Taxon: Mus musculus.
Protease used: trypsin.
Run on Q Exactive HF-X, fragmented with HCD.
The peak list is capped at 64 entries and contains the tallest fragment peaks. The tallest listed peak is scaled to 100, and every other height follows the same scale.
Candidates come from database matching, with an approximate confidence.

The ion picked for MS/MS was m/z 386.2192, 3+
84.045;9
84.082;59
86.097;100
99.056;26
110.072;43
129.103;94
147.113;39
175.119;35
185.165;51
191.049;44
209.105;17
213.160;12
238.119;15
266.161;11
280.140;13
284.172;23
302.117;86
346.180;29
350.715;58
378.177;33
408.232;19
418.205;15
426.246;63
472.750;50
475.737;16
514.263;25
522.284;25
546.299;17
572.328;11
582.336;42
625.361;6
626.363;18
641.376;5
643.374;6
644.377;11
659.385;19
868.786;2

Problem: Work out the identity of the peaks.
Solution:
mz,ion
175.119,y1
572.328,y5
350.715,y6++
408.232,y7++
472.750,y8++
522.284,y9++
213.160,b2
185.165,a2
84.045,E-H2O immonium
84.082,K-NH3 immonium
86.097,L/I immonium

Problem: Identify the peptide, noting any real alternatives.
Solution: LVEDKPGSRR (almost certain, 99%)